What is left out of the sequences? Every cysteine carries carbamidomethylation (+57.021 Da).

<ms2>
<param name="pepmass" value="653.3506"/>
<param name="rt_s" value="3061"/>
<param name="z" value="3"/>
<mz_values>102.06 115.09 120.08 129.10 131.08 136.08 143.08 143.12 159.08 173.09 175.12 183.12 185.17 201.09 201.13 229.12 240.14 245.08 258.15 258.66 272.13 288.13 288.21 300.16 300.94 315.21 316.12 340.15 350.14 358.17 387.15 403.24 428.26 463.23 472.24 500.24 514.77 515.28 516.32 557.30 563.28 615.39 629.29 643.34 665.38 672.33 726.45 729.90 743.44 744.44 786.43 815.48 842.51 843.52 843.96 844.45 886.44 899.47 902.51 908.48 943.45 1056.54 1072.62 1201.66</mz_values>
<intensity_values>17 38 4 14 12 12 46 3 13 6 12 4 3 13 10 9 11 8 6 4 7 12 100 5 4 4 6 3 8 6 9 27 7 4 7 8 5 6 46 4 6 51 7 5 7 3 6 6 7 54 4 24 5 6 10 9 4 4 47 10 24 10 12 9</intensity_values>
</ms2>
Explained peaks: 175.12 -> y(1), 288.21 -> y(2), 403.24 -> y(3), 516.32 -> y(4), 258.66 -> y(4)²⁺, 615.39 -> y(5), 744.44 -> y(6), 815.48 -> y(7), 902.51 -> y(8), 1072.62 -> y(10), 1201.66 -> y(11), 665.38 -> y(12)²⁺, 729.90 -> y(13)²⁺, 843.96 -> y(15)²⁺, 908.48 -> y(16)²⁺, 143.08 -> b(2), 272.13 -> b(3), 500.24 -> b(5), 629.29 -> b(6), 886.44 -> b(8), 943.45 -> b(9), 1056.54 -> b(10), 672.33 -> b(13)²⁺, 899.47 -> y(16)-H2O²⁺, 463.23 -> b(9)-H2O²⁺, 563.28 -> b(11)-H2O²⁺, 115.09 -> a(2), 131.08 -> int(SA-CO), 159.08 -> int(SA), 173.09 -> int(AE-CO), 183.12 -> int(IS-H2O), 201.09 -> int(AE), 201.13 -> int(IS), 229.12 -> int(DL), 240.14 -> int(EK-H2O), 245.08 -> int(ED), 258.15 -> int(EK), 288.13 -> int(SAE), 300.16 -> int(EGI), 316.12 -> int(AED), 340.15 -> int(EDL-H2O), 358.17 -> int(EDL), 428.26 -> int(KEGI), 102.06 -> E immonium
Peptide matches:
  AAEDLEKEGISAEVIDLR, 0.99
Mods: none; Calculated monoisotopic mass: 1957.0004 Da; Precursor mass error: +15.1 ppm; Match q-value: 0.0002; Protein: Alpha-ketoacid dehydrogenase subunit beta (pdhB, A0A1D2LSI4); Position in protein: 220-237; Neutral mass: 1957.030 Da; Order not fixed by the main ion series: D4-L5
Looks chimeric with: ADYLVIVESPAK [z=2] - 315.21 -> y(3), 350.14 -> b(3), 743.44 -> y(7), 842.51 -> y(8)

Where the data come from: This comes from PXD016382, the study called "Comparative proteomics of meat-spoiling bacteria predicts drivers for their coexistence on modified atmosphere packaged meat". Conditions of this sample: material: bacterial cells; medium: meat simulation medium; time: exponential growth phase. The peptides result from digestion with trypsin. Fragment spectra were generated by HCD and measured on Q Exactive HF-X.